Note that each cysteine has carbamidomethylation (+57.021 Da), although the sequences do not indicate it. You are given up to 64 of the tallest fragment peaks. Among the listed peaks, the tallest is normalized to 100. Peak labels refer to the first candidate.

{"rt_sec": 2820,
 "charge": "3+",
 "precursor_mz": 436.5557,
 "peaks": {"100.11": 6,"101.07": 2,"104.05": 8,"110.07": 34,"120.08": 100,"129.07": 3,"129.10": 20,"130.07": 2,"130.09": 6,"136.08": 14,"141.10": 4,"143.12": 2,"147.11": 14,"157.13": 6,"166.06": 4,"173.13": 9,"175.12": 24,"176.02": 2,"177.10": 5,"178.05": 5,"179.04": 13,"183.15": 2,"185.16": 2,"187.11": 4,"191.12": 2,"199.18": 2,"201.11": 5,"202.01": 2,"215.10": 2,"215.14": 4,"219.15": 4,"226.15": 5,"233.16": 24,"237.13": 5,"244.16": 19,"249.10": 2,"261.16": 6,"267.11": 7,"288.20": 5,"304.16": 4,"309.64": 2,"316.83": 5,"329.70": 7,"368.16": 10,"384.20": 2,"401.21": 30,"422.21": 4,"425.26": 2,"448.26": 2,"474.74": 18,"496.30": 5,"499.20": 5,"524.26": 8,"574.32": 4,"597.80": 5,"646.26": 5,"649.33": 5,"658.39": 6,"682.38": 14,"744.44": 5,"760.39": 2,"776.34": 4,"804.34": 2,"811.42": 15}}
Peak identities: imm. Q 101.07, imm. H 110.07, imm. F 120.08, y1-H2O 129.10, y1-NH3 130.09, imm. Y 136.08, y1 147.11, y2-H2O 226.15, a2 233.16, y2 244.16, b2 261.16, y8 2+ 422.21, y10 2+ 524.26, y11 2+ 597.80, y6 649.33
Match: LFGFGHGQGYPK 99%
Molecular formula: C63H86N16O15
Theoretical neutral mass: 1306.6459 Da
Mass error: -0.4 ppm
Explained intensity: 48%
Cleavages seen: 6 of 11
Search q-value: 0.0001
Measured neutral mass: 1306.645 Da
Stretches of unproven order: G3-F4, G5-H6, G7-Y10
Likely also present: TEHMFFDPER, charge 3, m/z 436.86; its peaks: y1 175.12, y2 304.16, b3 368.16, y3 401.21, b4 499.20, b5 646.26

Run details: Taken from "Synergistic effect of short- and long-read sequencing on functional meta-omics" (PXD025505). The study compares short-read, long-read and hybrid metagenomic assemblies for gene and protein prediction. For one human fecal sample from a healthy volunteer, metatranscriptomic and metaproteomic data were used to check the metagenome-based protein predictions. The single metaproteomic run is searched against the predicted protein databases. The sample: organism: human gut metagenome; material: feces; clinical group: healthy; extract: protein fraction from sequential DNA/RNA/protein extraction, in-gel tryptic digest. Protein digestion was performed with trypsin. Spectra were acquired on Q Exactive HF.